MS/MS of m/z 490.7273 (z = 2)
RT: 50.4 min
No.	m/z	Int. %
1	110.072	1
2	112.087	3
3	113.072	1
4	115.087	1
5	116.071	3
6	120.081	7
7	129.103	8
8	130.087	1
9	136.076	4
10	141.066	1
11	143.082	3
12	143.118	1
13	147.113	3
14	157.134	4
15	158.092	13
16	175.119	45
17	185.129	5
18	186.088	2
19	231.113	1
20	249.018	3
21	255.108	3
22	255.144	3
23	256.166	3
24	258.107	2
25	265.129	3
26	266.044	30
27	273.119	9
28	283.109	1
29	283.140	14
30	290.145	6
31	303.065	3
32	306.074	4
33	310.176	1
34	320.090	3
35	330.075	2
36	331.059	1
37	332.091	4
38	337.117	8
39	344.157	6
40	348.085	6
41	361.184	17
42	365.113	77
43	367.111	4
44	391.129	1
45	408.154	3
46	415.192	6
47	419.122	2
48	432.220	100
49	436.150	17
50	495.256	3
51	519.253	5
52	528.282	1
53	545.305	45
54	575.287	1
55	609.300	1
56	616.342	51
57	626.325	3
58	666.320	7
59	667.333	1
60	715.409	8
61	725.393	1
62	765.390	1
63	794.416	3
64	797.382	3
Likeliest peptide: NC(+47.98)VAIAADR (90%)
Monoisotopic mass: 979.4393 Da | Intensity explained: 81% | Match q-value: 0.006 | Protein: Proteasome subunit beta type-3 (PSMB3, P49720) | Species: Homo sapiens | Residues the ladder does not order: N1-C2
Fragment matches:
- y1, 175.119
- y2, 290.145
- y3, 361.184
- y4, 432.220
- y5, 545.305
- y6, 616.342
- y7, 715.409
- b2, 266.044
- b3, 365.113
- b4, 436.150
- y1-NH3, 158.092
- y2-NH3, 273.119
- y3-NH3, 344.157
- y4-NH3, 415.192
- y5-NH3, 528.282
- b2-NH3, 249.018
- b3-NH3, 348.085
- b4-NH3, 419.122
- a3, 337.117
- a4, 408.154
- int. AA-CO, 115.087
- int. AA, 143.082
- int. AI-CO, 157.134
- int. AI, 185.129
- int. AIA, 256.166
- int. AAD, 258.107
- R-NH3 immonium, 112.087

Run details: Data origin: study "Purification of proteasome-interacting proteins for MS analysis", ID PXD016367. Material from Homo sapiens was analysed. For digestion, trypsin was used. The peptide ions were fragmented by HCD; the mass spectrometer was Q Exactive.